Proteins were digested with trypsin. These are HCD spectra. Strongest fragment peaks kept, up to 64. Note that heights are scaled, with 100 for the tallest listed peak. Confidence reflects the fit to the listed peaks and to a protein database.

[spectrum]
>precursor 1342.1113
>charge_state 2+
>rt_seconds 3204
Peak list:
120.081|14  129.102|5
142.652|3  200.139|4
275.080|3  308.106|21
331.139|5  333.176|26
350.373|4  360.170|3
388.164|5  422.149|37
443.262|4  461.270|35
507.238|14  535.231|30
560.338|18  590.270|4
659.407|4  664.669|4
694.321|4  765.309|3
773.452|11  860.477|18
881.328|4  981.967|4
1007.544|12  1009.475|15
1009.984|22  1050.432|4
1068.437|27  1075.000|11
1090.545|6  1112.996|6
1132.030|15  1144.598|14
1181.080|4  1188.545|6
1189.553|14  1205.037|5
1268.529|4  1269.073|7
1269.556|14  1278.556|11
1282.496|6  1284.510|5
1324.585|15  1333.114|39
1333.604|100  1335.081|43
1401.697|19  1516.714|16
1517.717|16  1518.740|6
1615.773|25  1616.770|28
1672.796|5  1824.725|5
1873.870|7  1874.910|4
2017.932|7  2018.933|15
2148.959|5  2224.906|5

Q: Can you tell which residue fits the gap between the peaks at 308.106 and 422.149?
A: Gap: 114.043 | Match: asparagine (N) | Residue mass: 114.043

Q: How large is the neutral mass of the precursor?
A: A neutral mass of 2682.208 Da follows from (m/z − 1.00728) × 2.

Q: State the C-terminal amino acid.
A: The residue is lysine (K).

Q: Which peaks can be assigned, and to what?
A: y(3) +GEK at 333.176, y(4) +K at 461.270, y(5) +V at 560.338, y(6) +V at 659.407, y(7) +N at 773.452, y(8) +S at 860.477, y(9) +F at 1007.544, y(10) +H at 1144.598, y(12) +QE at 1401.697, y(13) +D at 1516.714, y(14) +V at 1615.773, y(15) +G at 1672.796, y(17) +SN at 1873.870, y(19) +GS at 2017.932, y(19)++ at 1009.475, y(20) +M at 2148.959, y(20)++ at 1075.000, y(22)++ +NI at 1188.545, b(2) +FC[+57.0215] at 308.106, b(3) +N at 422.149, b(4) +I at 535.231, b(10) at 1068.437, b(12) +VD at 1282.496, b(23)++ at 1269.073, y(1)-H2O at 129.102, y(4)-H2O at 443.262, b(10)-H2O at 1050.432, a(4) at 507.238, precursor-H2O++ at 1333.114, precursor-NH3++ at 1333.604, internal-C[+57.0215]N at 275.080, internal-C[+57.0215]NI at 388.164, F immonium at 120.081, y(19)++ isotope at 1009.984, y(13) isotope at 1517.717, y(14) isotope at 1616.770, y(19) isotope at 2018.933

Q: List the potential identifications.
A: FC[+57.0215]NIMGSSNGVDQEHFSNVVKGEK
Chance of being right: 99%

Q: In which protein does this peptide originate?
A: Tropomodulin-3 (TMOD3, Q9NYL9), residues 149 to 172.

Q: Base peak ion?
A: m/z 1333.604 corresponds to precursor-NH3++, i.e. the whole peptide after loss of ammonia.

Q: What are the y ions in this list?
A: y3, y4, y5, y6, y7, y8, y9, y10, y12, y13, y14, y15, y17, y19, y20 and y22.